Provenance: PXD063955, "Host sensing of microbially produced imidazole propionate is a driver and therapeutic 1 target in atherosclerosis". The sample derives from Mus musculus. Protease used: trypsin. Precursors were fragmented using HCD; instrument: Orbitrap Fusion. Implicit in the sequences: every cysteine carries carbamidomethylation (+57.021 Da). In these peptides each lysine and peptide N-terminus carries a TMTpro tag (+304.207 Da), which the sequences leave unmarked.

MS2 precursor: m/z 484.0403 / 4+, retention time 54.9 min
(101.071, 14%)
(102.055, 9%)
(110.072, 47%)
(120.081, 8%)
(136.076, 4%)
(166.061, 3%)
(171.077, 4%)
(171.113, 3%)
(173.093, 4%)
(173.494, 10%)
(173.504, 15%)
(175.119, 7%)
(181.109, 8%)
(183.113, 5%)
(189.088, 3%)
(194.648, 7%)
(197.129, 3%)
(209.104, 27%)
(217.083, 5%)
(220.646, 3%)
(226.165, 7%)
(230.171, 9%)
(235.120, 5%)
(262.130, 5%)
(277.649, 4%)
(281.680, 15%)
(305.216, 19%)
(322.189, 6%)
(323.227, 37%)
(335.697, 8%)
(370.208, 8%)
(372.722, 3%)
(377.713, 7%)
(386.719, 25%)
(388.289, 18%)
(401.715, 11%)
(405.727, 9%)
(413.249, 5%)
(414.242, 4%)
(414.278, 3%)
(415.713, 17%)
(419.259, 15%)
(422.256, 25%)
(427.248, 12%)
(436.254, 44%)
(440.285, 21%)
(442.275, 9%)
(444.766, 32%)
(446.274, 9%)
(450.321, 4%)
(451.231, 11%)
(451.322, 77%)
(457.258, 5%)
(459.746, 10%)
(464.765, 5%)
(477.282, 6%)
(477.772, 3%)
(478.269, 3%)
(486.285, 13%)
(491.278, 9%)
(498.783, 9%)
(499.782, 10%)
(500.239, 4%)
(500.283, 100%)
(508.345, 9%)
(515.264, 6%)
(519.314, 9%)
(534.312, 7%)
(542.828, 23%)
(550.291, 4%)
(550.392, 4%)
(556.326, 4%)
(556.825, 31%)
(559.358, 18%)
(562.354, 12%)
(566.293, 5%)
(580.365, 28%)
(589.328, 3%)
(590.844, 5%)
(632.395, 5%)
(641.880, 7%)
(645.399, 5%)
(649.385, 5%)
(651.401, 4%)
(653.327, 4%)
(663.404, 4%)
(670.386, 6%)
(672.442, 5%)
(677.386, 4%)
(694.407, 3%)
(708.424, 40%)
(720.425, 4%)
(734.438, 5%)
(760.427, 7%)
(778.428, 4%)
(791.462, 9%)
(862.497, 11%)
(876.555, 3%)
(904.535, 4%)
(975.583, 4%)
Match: HAASTVQILGAEK - 0.99
Elemental formula: C73[13C]14H147N19[15N]4O25 | Calculated mass: 1932.1290 Da | Precursor error: +1.6 ppm | Backbone bonds with an ion: 9 of 12 | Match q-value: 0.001 | Protein match: Nucleolar protein 58 (Nop58, Q6DFW4) | Position in protein: 311-323 | Species: Mus musculus | Precursor neutral mass: 1932.132 Da | Residues whose order the peaks leave open: A2-T5
Ion assignments: [(451.322, "y1"), (226.165, "y1++"), (580.365, "y2"), (651.401, "y3"), (708.424, "y4"), (442.275, "b1"), (386.719, "b5++"), (436.254, "b6++"), (500.283, "b7++"), (556.825, "b8++"), (641.880, "b10++"), (562.354, "y2-H2O"), (281.680, "y2-H2O++"), (377.713, "b5-H2O++"), (427.248, "b6-H2O++"), (491.278, "b7-H2O++"), (414.278, "a1"), (171.077, "int ST-H2O"), (171.113, "int LG"), (189.088, "int ST"), (101.071, "Imm-Q"), (102.055, "Imm-E"), (110.072, "Imm-H"), (305.216, "cleaved tag")]